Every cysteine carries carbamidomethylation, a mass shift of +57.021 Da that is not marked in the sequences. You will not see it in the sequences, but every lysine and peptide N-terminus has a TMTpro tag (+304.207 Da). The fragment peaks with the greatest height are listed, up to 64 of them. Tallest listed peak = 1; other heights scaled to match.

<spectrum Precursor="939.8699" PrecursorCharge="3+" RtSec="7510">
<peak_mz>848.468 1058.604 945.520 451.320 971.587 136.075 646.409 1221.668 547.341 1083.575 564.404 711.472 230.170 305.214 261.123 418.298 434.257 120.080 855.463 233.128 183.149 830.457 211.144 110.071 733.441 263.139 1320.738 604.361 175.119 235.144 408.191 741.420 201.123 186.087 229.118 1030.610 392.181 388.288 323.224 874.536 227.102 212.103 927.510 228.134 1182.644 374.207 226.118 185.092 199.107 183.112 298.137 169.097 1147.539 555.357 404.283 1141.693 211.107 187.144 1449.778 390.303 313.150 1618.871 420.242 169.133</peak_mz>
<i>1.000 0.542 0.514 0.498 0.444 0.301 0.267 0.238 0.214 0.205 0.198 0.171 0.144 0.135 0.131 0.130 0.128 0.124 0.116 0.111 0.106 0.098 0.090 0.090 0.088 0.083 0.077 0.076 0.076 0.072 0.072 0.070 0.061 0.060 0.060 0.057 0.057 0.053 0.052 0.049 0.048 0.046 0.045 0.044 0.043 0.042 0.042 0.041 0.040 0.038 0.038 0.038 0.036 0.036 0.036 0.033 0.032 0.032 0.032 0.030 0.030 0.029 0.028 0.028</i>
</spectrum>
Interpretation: EIVSDPIYVEVQGLPYFIK, probability 0.99
Modified residues: only the fixed ones; Monoisotopic mass: 2816.5861 Da; Error: +0.6 ppm; Bonds covered: 16 of 18; Protein: Tyrosine-protein kinase Mer (Mertk, Q60805); Protein's organism: Mus musculus
Fragment ions: 120.080 (immonium F), 136.075 (immonium Y), 183.149 (int(PI-CO)), 186.087 (int(QG)), 201.123 (int(VE-CO)), 211.107 (int(VE-H2O)), 211.144 (int(PI)), 228.134 (int(VQ)), 229.118 (int(VE)), 233.128 (int(PY-CO)), 235.144 (int(YV-CO)), 261.123 (int(PY)), 263.139 (int(YV)), 305.214 (tag ion), 374.207 (int(PIY)), 392.181 (int(YVE)), 408.191 (int(PYF)), 434.257 (b(1)), 451.320 (y(1)), 547.341 (b(2)), 564.404 (y(2)), 646.409 (b(3)), 711.472 (y(3)), 733.441 (b(4)), 830.457 (b(5)-H2O), 848.468 (b(5)), 874.536 (y(4)), 927.510 (b(6)-H2O), 945.520 (b(6)), 971.587 (y(5)), 1030.610 (a(7)), 1058.604 (b(7)), 1141.693 (y(7)), 1221.668 (b(8)), 1320.738 (b(9)), 1449.778 (b(10))

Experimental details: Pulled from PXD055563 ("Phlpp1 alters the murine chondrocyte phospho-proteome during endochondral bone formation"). Sample source (organism): Mus musculus. Recorded for this sample: material: chondrocytes; extract: total protein (unenriched); fraction: 08. Protease: trypsin. Note that the instrument was Orbitrap Fusion Lumos.